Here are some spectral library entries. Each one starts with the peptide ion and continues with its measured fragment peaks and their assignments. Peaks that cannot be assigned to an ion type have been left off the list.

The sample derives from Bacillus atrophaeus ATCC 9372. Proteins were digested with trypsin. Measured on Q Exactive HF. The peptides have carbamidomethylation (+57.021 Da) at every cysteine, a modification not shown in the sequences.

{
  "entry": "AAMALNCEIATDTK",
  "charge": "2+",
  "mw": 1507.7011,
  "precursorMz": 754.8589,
  "peak_list": [[104.053, 61, "M immonium"], [115.087, 10, "a2"], [129.102, 17, "y1-H2O"], [143.080, 9, "b2"], [147.113, 9, "y1"], [157.133, 10, "int. AL-CO"], [175.089, 9, "int. AM-CO"], [185.128, 10, "int. AL"], [203.085, 24, "int. AM"], [228.133, 9, "int. LN"], [248.160, 33, "y2"], [274.121, 81, "b3"], [317.163, 14, "a4"], [345.158, 48, "b4"], [363.185, 24, "y3"], [387.204, 9, "int. AMAL"], [404.122, 15, "int. NCE"], [464.234, 35, "y4"], [517.202, 11, "int. LNCE"], [535.272, 55, "y5"], [648.358, 25, "y6"], [745.846, 7, "precursor-H2O 2+"], [759.389, 8, "y7-H2O"], [777.397, 29, "y7"], [937.426, 48, "y8"], [1033.463, 8, "y9-H2O"], [1034.451, 14, "y9-NH3"], [1051.471, 100, "y9"], [1164.557, 51, "y10"], [1235.589, 39, "y11"]]
}
Posterior probability: 0.99

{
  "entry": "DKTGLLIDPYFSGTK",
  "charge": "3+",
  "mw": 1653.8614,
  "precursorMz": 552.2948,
  "peak_list": [[120.081, 17, "F immonium"], [129.102, 33, "y1-H2O"], [130.086, 8, "y1-NH3"], [136.076, 17, "Y immonium"], [147.112, 9, "y1"], [201.123, 5, "int. ID-CO"], [226.118, 11, "b2-H2O"], [229.118, 18, "int. ID"], [233.128, 17, "int. PY-CO"], [244.128, 9, "b2"], [261.122, 10, "int. PY"], [272.160, 12, "int. TGL"], [305.180, 8, "y3"], [342.200, 5, "int. LID"], [345.175, 6, "b3"], [385.243, 13, "int. TGLL"], [392.212, 25, "y4"], [400.201, 50, "y7 2+"], [497.269, 8, "b5-H2O"], [515.281, 23, "b5"], [539.282, 49, "y5"], [600.372, 11, "a6"], [610.352, 16, "b6-H2O"], [611.347, 8, "b6-NH3"], [628.366, 62, "b6"], [702.345, 43, "y6"], [741.443, 9, "b7"], [781.383, 7, "y7-H2O"], [799.397, 100, "y7"], [856.468, 9, "b8"], [914.423, 32, "y8"], [1027.498, 6, "y9"]]
}
Posterior probability: 0.99

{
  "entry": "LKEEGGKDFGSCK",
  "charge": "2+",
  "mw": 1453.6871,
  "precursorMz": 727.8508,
  "peak_list": [[129.102, 100, "y1-H2O"], [242.186, 16, "b2"], [371.233, 15, "b3"], [500.264, 17, "b4"], [598.259, 30, "y5"], [671.312, 19, "y12 2+"], [713.290, 15, "y6"], [718.854, 20, "precursor-H2O 2+"], [955.429, 42, "y9"], [1084.475, 27, "y10"], [1195.508, 18, "y11-H2O"], [1213.515, 54, "y11"]]
}
Posterior probability: 0.99